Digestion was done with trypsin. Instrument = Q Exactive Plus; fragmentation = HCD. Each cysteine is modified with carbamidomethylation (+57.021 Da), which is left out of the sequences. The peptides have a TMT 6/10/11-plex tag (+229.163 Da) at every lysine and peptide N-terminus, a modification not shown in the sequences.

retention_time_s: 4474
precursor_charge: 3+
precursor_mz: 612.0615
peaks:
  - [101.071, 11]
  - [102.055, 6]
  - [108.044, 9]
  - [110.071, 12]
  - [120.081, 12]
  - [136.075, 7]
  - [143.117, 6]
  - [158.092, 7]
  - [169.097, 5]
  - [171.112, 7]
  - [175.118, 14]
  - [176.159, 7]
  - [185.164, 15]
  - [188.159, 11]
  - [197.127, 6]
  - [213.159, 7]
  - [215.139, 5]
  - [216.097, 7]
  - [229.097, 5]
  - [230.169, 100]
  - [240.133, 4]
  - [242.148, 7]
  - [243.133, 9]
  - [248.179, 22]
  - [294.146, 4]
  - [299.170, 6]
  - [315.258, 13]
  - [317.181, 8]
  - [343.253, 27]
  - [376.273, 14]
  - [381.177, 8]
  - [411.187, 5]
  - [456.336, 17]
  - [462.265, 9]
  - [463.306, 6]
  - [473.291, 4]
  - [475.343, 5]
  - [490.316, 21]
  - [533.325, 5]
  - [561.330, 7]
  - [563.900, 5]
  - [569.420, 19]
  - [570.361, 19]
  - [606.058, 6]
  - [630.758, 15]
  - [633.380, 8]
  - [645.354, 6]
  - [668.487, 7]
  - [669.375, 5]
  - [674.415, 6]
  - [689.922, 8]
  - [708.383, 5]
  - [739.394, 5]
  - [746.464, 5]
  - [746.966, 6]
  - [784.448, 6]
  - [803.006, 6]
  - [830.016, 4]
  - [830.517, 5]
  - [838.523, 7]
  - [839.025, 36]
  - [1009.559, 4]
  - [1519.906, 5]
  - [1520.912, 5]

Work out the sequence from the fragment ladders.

The precursor ion (m/z 612.0615, charge 3+) has a neutral mass of 1833.163 Da.

From a start of water plus a proton (19.018), the y ions read from the C-terminal end:
y1 376.273: +357.255 = K(+229.16)
y2 490.316: +114.043 = N
y? 708.383: +218.067 = a gap (could be A + M(+15.99), or M + S, in either order)
MH+ minus the last y ion: 1125.79 = an unresolved gap

b-ion series, N-terminus onward, starting at 1.007 (a proton):
b1 343.253: +342.246 = L/I with the terminal +229.16
b2 456.336: +113.083 = L/I
b3 569.420: +113.084 = L/I
b4 668.487: +99.067 = V

b 668.487 plus y 708.383 differs from the neutral mass plus two protons by 458.31 = a gap (could be K(+229.16) + T, in either order)

Partial sequence: LLLV[458.31][218.067]NK. Leu and Ile weigh the same, so both are written L.

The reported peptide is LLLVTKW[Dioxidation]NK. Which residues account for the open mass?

- TK[TMT6plex]: calculated 458.306, observed 458.31
- W[Dioxidation]: calculated 218.069, observed 218.067
Total: 1833.170 Da calculated, 1833.163 Da from the precursor.

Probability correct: 90%
Identified fragments: 376.273 is y1; 490.316 is y2; 708.383 is y3; 533.325 is y4 2+; 633.380 is y6 2+; 689.922 is y7 2+; 746.464 is y8 2+; 343.253 is b1; 456.336 is b2; 569.420 is b3; 668.487 is b4; 563.900 is b6 2+; 473.291 is y2-NH3; 315.258 is a1; 606.058 is p-H2O 3+; 230.169 is cleaved tag; 746.966 is y8 2+ isotope